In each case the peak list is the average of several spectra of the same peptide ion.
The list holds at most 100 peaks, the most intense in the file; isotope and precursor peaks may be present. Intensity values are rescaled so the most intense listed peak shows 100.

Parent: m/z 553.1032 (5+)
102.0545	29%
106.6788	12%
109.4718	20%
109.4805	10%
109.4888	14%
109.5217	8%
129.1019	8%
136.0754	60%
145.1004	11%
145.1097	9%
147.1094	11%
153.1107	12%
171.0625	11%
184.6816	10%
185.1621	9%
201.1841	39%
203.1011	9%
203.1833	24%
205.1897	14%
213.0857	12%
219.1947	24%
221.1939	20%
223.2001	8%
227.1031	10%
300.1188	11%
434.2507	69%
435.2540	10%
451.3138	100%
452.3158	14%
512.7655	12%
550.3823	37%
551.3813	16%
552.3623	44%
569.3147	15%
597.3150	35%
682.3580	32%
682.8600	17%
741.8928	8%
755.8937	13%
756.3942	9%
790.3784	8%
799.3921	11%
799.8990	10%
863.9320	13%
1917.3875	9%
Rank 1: (itraq8)-EYVGDRLPEFSETEAALVK(itraq8), probability 0.99
Explained intensity: 58% | Cleavages seen: 10 of 18 | From protein: Myrosinase 1 (TGG1, P37702) | Order taken from the database: V3-R6, P8-E9, T13-L17
Peak assignments: immonium E (102.0545), immonium Y (136.0754), internal PE (227.1031), b1 (434.2507), b1 iso1 (435.2540), y1 (451.3138), y1 iso1 (452.3158), b6++ (512.7655), y2 (550.3823), y2 iso1 (551.3813), b7++ (569.3147), b2 (597.3150), b9++ (682.3580), b9++ iso1 (682.8600), b10++ (755.8937), b10++ iso1 (756.3942), b11++ (799.3921), b11++ iso1 (799.8990), b12++ (863.9320)

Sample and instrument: Sample organism: Arabidopsis thaliana. The fragmentation method was HCD.